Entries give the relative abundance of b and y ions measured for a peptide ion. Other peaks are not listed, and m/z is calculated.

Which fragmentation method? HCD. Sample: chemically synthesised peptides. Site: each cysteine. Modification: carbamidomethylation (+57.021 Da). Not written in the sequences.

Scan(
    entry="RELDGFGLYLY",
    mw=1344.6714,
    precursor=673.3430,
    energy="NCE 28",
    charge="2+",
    masses=[182.081, 295.165, 388.190, 444.732, 458.229, 514.262, 526.264, 571.283, 582.806, 718.352, 775.373, 888.457, 1051.521, 1164.605],
    heights=[24, 51, 5, 16, 5, 8, 10, 1, 1, 6, 28, 87, 100, 15],
    assignment=["y1", "y2", "b7(2+)", "b8(2+)", "y3", "b4", "b9(2+)", "b5", "b10(2+)", "b6", "b7", "b8", "b9", "b10"]
)

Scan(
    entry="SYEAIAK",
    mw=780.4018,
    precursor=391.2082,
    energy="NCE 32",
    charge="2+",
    masses=[147.113, 218.150, 251.103, 331.234, 380.145, 402.271, 451.182, 531.314, 694.377],
    heights=[38, 100, 23, 28, 5, 43, 3, 95, 14],
    assignment=["y1", "y2", "b2", "y3", "b3", "y4", "b4", "y5", "y6"]
)

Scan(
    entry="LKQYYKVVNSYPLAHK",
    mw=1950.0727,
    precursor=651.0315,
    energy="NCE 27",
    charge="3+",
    masses=[147.113, 242.186, 283.176, 284.172, 355.209, 364.708, 370.245, 462.271, 465.246, 468.293, 511.805, 514.780, 533.308, 564.314, 565.346, 568.827, 612.343, 628.362, 693.874, 696.372, 709.893, 728.409, 742.401, 791.425, 815.441, 824.466, 834.461, 855.454, 902.991, 919.502, 923.535, 929.484, 1022.603, 1028.552, 1127.621, 1223.678, 1255.716, 1386.742],
    heights=[11, 44, 5, 14, 7, 3, 17, 4, 3, 2, 8, 4, 3, 3, 51, 4, 4, 9, 5, 5, 14, 10, 2, 38, 15, 5, 6, 100, 4, 6, 6, 30, 3, 17, 9, 2, 3, 3],
    assignment=["y1", "b2", "y5(2+)", "y2", "y3", "y6(2+)", "b3", "b7(2+)", "y8(2+)", "y4", "b8(2+)", "y9(2+)", "b4", "y10(2+)", "y5", "b9(2+)", "b10(2+)", "y11(2+)", "b11(2+)", "b5", "y12(2+)", "y6", "b12(2+)", "y13(2+)", "y7", "b6", "b14(2+)", "y14(2+)", "b15(2+)", "y15(2+)", "b7", "y8", "b8", "y9", "y10", "b10", "y11", "b11"]
)

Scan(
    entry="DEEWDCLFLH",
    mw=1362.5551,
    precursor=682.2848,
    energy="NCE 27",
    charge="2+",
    masses=[156.077, 245.077, 269.161, 345.176, 374.119, 402.689, 416.229, 495.729, 529.313, 560.199, 675.226, 689.344, 804.371, 948.340, 990.450, 1119.493],
    heights=[30, 100, 24, 1, 63, 3, 39, 8, 17, 5, 4, 30, 71, 2, 59, 23],
    assignment=["y1", "b2", "y2", "y5(2+)", "b3", "y6(2+)", "y3", "y7(2+)", "y4", "b4", "b5", "y5", "y6", "b7", "y7", "y8"]
)

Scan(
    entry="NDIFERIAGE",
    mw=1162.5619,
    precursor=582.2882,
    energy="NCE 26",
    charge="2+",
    masses=[148.060, 205.082, 230.077, 276.119, 343.161, 388.190, 389.203, 411.211, 467.753, 480.251, 490.230, 545.304, 674.347, 775.373, 821.415, 888.457, 934.499, 959.495, 1016.516, 1049.526],
    heights=[7, 18, 44, 6, 33, 2, 1, 2, 3, 1, 2, 9, 24, 6, 100, 10, 32, 19, 5, 4],
    assignment=["y1", "y2", "b2", "y3", "b3", "b6(2+)", "y4", "y7(2+)", "y8(2+)", "b8(2+)", "b4", "y5", "y6", "b6", "y7", "b7", "y8", "b8", "b9", "y9"]
)

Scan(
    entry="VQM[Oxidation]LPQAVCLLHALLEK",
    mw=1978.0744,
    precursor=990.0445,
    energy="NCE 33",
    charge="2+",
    masses=[147.113, 228.134, 276.155, 375.170, 389.239, 488.254, 502.324, 573.361, 710.420, 746.421, 784.402, 802.963, 823.504, 883.471, 1096.618, 1195.687, 1266.724, 1394.782, 1491.835, 1604.919],
    heights=[8, 72, 9, 100, 14, 17, 8, 15, 21, 43, 5, 6, 6, 6, 19, 15, 15, 8, 93, 10],
    assignment=["y1", "b2", "y2", "b3", "y3", "b4", "y4", "y5", "y6", "y13(2+)", "b7", "y14(2+)", "y7", "b8", "y9", "y10", "y11", "y12", "y13", "y14"]
)

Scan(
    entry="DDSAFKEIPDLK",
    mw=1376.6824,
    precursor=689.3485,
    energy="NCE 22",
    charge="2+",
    masses=[147.113, 260.197, 375.224, 389.130, 472.277, 536.199, 559.754, 574.322, 585.361, 631.835, 714.403, 793.336, 842.498, 906.420, 989.567, 1118.500, 1231.584],
    heights=[14, 100, 3, 4, 21, 3, 3, 39, 8, 21, 11, 9, 12, 25, 5, 79, 13],
    assignment=["y1", "y2", "y3", "b4", "y4", "b5", "b10(2+)", "y10(2+)", "y5", "y11(2+)", "y6", "b7", "y7", "b8", "y8", "b10", "b11"]
)

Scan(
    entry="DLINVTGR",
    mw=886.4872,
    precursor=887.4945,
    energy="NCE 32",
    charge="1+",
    masses=[175.119, 229.118, 232.140, 333.188, 342.202, 432.257, 456.245, 555.314, 656.361, 772.468],
    heights=[17, 22, 7, 5, 20, 5, 32, 19, 8, 100],
    assignment=["y1", "b2", "y2", "y3", "b3", "y4", "b4", "b5", "b6", "y7"]
)

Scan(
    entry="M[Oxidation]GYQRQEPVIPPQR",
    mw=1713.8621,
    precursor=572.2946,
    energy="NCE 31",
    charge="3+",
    masses=[175.119, 205.064, 249.145, 305.687, 355.221, 368.127, 390.677, 400.230, 403.748, 455.198, 497.283, 503.724, 553.258, 609.800, 610.367, 652.287, 674.378, 709.436, 755.910, 780.346, 784.421, 806.488, 909.388, 1105.510, 1218.594],
    heights=[7, 5, 22, 1, 2, 5, 5, 12, 5, 15, 100, 25, 12, 2, 32, 2, 9, 7, 6, 3, 10, 26, 17, 8, 3],
    assignment=["y1", "b2", "y4(2+)", "y5(2+)", "y6(2+)", "b3", "b6(2+)", "y3", "y7(2+)", "b7(2+)", "y4", "b8(2+)", "b9(2+)", "b10(2+)", "y5", "b5", "y11(2+)", "y6", "y12(2+)", "b6", "y13(2+)", "y7", "b7", "b9", "b10"]
)